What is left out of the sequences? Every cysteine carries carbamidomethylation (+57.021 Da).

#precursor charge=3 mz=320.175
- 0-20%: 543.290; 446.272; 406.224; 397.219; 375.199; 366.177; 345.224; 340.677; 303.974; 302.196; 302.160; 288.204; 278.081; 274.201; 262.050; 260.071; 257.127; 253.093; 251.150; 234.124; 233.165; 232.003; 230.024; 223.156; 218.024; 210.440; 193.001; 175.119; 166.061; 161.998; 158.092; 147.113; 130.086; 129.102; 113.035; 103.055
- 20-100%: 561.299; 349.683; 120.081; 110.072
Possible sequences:
  FIHDTGLR - near certain
Mods: none | Intensity explained: 72% | Protein: Membrane-associated phosphatidylinositol transfer protein 2 (Pitpnm2, Q6ZPQ6) | Location: 210-217 | Organism: Mus musculus | Order taken from the database: none
Ions assigned: 110.072 = H immonium, 120.081 = F immonium, 158.092 = y1-NH3, 175.119 = y1, 223.156 = internal IH-CO, 233.165 = a2, 251.150 = internal IH, 253.093 = internal HD, 257.127 = b4²⁺, 288.204 = y2, 340.677 = y6-H2O²⁺, 345.224 = y3, 349.683 = y6²⁺, 366.177 = internal IHD, 397.219 = y7-H2O²⁺, 406.224 = y7²⁺, 446.272 = y4, 543.290 = y5-H2O, 561.299 = y5

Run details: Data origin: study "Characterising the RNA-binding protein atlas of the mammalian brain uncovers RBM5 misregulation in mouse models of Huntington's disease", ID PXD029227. The sample material stems from Mus musculus. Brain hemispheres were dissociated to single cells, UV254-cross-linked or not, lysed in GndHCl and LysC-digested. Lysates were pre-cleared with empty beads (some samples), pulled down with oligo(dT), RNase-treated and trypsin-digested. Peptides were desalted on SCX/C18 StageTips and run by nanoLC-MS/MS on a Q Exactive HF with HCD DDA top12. Cleavage enzyme: trypsin. Tandem mass spectra were obtained by HCD.